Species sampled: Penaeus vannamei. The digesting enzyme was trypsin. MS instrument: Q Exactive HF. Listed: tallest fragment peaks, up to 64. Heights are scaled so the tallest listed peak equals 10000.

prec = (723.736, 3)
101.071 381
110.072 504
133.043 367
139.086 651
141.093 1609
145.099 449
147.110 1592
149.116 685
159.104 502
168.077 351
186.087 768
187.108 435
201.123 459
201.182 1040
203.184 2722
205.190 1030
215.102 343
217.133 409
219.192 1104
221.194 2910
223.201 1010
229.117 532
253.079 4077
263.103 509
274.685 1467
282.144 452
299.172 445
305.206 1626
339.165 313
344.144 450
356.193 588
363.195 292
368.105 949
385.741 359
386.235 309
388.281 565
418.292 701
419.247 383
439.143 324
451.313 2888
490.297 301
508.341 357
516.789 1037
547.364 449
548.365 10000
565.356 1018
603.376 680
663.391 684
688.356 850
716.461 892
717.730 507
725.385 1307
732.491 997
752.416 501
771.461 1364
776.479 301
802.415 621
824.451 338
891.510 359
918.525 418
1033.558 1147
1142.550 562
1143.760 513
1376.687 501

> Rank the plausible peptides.
QGLGK[+304.2054]FDVEDIDPK[+304.2054] (prob. 0.99)

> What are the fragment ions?
y2 = 548.365, y1 = 451.313, y2(2+) = 274.685, b5-NH3 = 771.461, b7-NH3 = 1033.558, b7-H2O(2+) = 516.789, b10-H2O(2+) = 688.356, b2 = 186.087, y3 = 663.391, b12-H2O(2+) = 802.415, b4 = 356.193, internal-VE = 229.117, internal-FD = 263.103, precursor-H2O(3+) = 717.730, b10-NH3 = 1376.687, internal-VE-CO = 201.123, b3-NH3 = 282.144, internal-DVE = 344.144, b3 = 299.172, internal-DV-CO = 187.108, b6-NH3 = 918.525, a1 = 101.071, y5 = 891.510, b5-H2O(2+) = 385.741, b2-H2O = 168.077, internal-DV = 215.102, b4-NH3 = 339.165, b5-NH3(2+) = 386.235, y4 = 776.479

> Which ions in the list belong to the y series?
y1, y2, y3, y4 and y5.

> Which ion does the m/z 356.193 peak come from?
At m/z 356.193 the ion is b4, which denotes the first 4 residues (QGLG), charge 1+.

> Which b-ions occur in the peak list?
b2, b3 and b4.